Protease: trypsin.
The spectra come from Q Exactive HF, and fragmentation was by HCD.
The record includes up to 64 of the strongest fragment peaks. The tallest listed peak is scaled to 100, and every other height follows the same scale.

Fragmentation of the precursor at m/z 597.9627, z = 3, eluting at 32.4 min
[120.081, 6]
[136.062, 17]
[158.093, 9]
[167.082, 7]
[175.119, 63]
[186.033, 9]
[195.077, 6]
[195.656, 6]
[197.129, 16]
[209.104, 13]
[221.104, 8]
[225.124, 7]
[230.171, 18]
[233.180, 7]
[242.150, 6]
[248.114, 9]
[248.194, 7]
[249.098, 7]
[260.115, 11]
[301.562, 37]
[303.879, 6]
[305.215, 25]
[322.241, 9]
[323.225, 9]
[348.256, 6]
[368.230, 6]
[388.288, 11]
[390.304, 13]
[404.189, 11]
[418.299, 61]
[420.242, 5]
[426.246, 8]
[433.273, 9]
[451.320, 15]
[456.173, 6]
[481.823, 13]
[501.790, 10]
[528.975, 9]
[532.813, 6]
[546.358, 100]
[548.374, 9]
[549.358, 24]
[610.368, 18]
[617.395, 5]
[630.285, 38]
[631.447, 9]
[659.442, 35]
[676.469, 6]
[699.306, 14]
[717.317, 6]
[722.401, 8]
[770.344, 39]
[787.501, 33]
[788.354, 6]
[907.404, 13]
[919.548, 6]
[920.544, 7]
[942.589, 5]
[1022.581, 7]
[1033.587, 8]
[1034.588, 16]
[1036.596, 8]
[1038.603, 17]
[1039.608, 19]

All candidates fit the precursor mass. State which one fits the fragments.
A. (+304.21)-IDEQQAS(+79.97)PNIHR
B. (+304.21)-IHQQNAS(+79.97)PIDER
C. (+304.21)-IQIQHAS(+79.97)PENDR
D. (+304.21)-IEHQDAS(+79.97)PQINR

Candidate C: (+304.21)-IQIQHAS(+79.97)PENDR.

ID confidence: 0.99
Fragment annotation:
ion	m/z
y1-NH3	158.093
y1	175.119
int. HA	209.104
int. QI	242.150
intact tag	305.215
a1	390.304
y3	404.189
b1	418.299
int. PEND	456.173
b7-H3PO4²⁺	532.813
b2	546.358
y5	630.285
a3	631.447
b3	659.442
y6-H3PO4	699.306
y7-H3PO4	770.344
b4	787.501
y8-H3PO4	907.404